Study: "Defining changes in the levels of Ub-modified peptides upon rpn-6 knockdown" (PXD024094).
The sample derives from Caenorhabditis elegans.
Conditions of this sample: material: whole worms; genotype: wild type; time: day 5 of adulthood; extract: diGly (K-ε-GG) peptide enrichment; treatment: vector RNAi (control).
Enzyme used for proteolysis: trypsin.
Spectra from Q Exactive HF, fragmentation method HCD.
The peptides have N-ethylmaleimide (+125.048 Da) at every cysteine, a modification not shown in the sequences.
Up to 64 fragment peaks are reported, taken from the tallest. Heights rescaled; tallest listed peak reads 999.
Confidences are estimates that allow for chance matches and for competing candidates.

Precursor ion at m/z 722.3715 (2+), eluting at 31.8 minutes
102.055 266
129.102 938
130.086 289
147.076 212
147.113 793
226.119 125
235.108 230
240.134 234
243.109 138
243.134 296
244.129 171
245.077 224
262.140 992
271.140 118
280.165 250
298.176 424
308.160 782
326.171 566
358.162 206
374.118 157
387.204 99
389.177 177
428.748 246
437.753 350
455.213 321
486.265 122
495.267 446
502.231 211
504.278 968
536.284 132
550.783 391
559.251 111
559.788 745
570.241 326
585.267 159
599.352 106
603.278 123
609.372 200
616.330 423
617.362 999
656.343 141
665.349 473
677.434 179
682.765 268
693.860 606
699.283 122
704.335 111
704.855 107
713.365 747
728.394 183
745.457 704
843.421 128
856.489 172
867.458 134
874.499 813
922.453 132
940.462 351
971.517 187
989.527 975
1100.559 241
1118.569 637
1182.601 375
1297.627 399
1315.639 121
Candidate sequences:
- (pyro)-QTIEDEKLK(gg)DK (prob. 99%)
Mods: cyclisation to pyroglutamate on the N-terminus and a diglycine remnant of ubiquitin on K9 | Molecular formula: C61H102N16O24 | Monoisotopic mass: 1442.7253 Da | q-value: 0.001 | Source protein: Heat shock protein hsp-1 (hsp-1, P09446) | Protein's organism: Caenorhabditis elegans | Neutral mass: 1442.728 Da | Order taken from the database: Q1-T2
Ions assigned:
617.362	y4+
262.140	y2+
989.527	y7+
504.278	y3+
129.102	y1-H2O+
874.499	y6+
147.113	y1+
308.160	b3-H2O+
713.365	parent-H2O++
559.788	y8++
745.457	y5+
1118.569	y8+
326.171	b3+
495.267	y7++
298.176	a3+
616.330	y9++
1297.627	b10+
550.783	y8-H2O++
1182.601	b9+
940.462	b8+
437.753	y6++
570.241	b5+
455.213	b4+
243.134	int IE
130.086	y1-NH3+
102.055	immonium E
428.748	y6-H2O++
1100.559	y8-H2O+
245.077	int ED
358.162	int IED
971.517	y7-H2O+
856.489	y6-H2O+
244.129	y2-H2O+
374.118	int EDE
922.453	b8-H2O+
486.265	y3-H2O+
699.283	b6+
599.352	y4-H2O+